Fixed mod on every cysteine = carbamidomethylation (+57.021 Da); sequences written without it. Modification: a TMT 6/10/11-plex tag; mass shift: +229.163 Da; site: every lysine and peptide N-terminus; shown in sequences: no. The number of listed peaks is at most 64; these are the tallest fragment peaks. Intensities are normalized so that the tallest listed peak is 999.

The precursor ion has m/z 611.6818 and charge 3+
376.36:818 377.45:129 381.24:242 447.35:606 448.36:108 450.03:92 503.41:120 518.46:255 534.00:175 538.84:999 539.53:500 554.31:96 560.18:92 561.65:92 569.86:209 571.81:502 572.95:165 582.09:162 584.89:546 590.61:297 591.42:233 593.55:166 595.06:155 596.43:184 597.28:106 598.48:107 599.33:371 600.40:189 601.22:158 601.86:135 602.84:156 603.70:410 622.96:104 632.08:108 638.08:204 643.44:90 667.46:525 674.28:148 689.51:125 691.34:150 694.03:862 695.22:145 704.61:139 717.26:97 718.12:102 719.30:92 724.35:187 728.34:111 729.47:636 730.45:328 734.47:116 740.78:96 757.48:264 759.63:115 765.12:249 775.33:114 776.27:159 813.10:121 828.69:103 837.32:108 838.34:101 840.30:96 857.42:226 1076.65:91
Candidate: AAIYQTQAFYAK - 99%
PTMs: only the fixed ones; Elemental formula: C81[13C]8H135N17[15N]2O22; Calculated mass: 1832.0238 Da; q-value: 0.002; Protein's organism: Homo sapiens; Observed mass: 1832.024 Da
Fragment matches:
376.36 818 y1
377.45 129 y1 iso1
381.24 242 ?
447.35 606 y2
448.36 108 y2 iso1
450.03 92 ?
503.41 120 b7^2
518.46 255 ?
534.00 175 ?
538.84 999 b8^2
539.53 500 ?
554.31 96 ?
560.18 92 ?
561.65 92 ?
569.86 209 ?
571.81 502 ?
572.95 165 ?
582.09 162 ?
584.89 546 ?
590.61 297 ?
591.42 233 ?
593.55 166 y8^2
595.06 155 ?
596.43 184 ?
597.28 106 ?
598.48 107 ?
599.33 371 ?
600.40 189 ?
601.22 158 ?
601.86 135 ?
602.84 156 ?
603.70 410 b9-H2O^2
622.96 104 ?
632.08 108 ?
638.08 204 ?
643.44 90 ?
667.46 525 ?
674.28 148 ?
689.51 125 ?
691.34 150 ?
694.03 862 b10^2
695.22 145 ?
704.61 139 ?
717.26 97 ?
718.12 102 ?
719.30 92 ?
724.35 187 ?
728.34 111 ?
729.47 636 b11^2
730.45 328 ?
734.47 116 ?
740.78 96 ?
757.48 264 y4
759.63 115 ?
765.12 249 ?
775.33 114 ?
776.27 159 ?
813.10 121 ?
828.69 103 y5
837.32 108 ?
838.34 101 ?
840.30 96 ?
857.42 226 ?
1076.65 91 b8

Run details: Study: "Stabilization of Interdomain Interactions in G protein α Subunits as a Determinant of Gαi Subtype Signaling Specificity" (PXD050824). Sample organism: Homo sapiens. Protein digestion was performed with trypsin. For these measurements the instrument was Orbitrap Fusion and fragmentation was done by CID. Fragment tolerance: 0.5 m/z.